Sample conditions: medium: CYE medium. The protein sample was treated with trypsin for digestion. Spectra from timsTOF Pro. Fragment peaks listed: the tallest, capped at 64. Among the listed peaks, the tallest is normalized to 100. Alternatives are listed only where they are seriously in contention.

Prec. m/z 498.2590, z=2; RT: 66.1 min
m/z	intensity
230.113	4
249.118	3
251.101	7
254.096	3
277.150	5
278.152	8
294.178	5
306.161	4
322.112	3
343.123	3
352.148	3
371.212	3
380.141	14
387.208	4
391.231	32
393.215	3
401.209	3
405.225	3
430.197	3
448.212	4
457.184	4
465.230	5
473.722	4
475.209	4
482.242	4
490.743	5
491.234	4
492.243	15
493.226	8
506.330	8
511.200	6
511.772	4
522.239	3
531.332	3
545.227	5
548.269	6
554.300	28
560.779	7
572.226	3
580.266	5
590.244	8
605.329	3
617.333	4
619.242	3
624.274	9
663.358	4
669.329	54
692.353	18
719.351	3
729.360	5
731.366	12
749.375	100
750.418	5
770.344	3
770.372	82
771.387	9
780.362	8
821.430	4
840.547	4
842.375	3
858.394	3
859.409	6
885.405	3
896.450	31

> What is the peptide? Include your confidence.
1. VFGSIWMR (0.99)

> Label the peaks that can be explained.
mz,ion
306.161,y2
492.243,y3
605.329,y4
692.353,y5
749.375,y6
896.450,y7
475.209,y3-NH3
731.366,y6-H2O
387.208,internal SIW

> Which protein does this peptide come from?
DUF1761 domain-containing protein (SAMN05444388_10132, A0A1M5FNX7), residues 27 to 34.